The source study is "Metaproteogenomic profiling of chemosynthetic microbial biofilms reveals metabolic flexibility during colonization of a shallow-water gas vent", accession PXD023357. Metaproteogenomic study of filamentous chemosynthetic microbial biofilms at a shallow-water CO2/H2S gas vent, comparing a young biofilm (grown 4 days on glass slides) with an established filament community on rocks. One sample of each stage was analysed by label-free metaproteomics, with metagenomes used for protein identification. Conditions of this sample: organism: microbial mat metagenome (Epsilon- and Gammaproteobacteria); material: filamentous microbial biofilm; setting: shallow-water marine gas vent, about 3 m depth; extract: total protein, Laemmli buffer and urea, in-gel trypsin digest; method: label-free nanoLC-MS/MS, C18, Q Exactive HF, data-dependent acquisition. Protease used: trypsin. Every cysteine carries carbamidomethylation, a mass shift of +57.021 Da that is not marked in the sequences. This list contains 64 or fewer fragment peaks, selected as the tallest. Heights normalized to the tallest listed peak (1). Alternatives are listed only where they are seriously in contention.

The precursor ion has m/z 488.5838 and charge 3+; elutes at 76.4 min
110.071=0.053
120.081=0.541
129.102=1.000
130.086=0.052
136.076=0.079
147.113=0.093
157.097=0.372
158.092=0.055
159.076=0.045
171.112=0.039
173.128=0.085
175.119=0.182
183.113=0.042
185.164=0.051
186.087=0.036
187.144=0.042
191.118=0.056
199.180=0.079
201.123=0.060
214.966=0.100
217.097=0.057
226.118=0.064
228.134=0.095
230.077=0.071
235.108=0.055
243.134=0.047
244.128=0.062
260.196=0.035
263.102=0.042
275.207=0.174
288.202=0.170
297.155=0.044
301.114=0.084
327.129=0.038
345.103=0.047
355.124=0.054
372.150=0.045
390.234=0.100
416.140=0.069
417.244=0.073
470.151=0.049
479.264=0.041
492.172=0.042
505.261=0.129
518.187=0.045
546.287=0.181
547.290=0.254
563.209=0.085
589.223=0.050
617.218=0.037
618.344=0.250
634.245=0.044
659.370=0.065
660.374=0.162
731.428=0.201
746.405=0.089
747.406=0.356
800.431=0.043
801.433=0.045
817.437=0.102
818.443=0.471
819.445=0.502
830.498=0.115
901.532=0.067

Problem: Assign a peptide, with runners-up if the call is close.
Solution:
  FDDNAAVIIDDKK, 0.99

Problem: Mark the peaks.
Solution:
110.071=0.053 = none
120.081=0.541 = imm(F)
129.102=1.000 = y1-H2O
130.086=0.052 = y1-NH3
136.076=0.079 = none
147.113=0.093 = y1
157.097=0.372 = none
158.092=0.055 = none
159.076=0.045 = none
171.112=0.039 = none
173.128=0.085 = none
175.119=0.182 = none
183.113=0.042 = none
185.164=0.051 = none
186.087=0.036 = none
187.144=0.042 = none
191.118=0.056 = none
199.180=0.079 = none
201.123=0.060 = none
214.966=0.100 = none
217.097=0.057 = none
226.118=0.064 = none
228.134=0.095 = none
230.077=0.071 = none
235.108=0.055 = a2
243.134=0.047 = none
244.128=0.062 = y4-H2O(2+)
260.196=0.035 = none
263.102=0.042 = b2
275.207=0.174 = y2
288.202=0.170 = none
297.155=0.044 = none
301.114=0.084 = int DNA
327.129=0.038 = none
345.103=0.047 = int DDN
355.124=0.054 = none
372.150=0.045 = int DNAA
390.234=0.100 = y3
416.140=0.069 = int DDNA
417.244=0.073 = none
470.151=0.049 = none
479.264=0.041 = none
492.172=0.042 = b4
505.261=0.129 = y4
518.187=0.045 = none
546.287=0.181 = none
547.290=0.254 = none
563.209=0.085 = b5
589.223=0.050 = none
617.218=0.037 = b6-NH3
618.344=0.250 = y5
634.245=0.044 = b6
659.370=0.065 = none
660.374=0.162 = none
731.428=0.201 = y6
746.405=0.089 = none
747.406=0.356 = none
800.431=0.043 = none
801.433=0.045 = none
817.437=0.102 = none
818.443=0.471 = none
819.445=0.502 = none
830.498=0.115 = y7
901.532=0.067 = y8
Likely co-fragmented peptide: GVASIEELR [z=2] - b2 157.097, y1 175.119, b3 228.134, y2 288.202, y3 417.244, y4 546.287, y5 659.370, y6 746.405, y7 817.437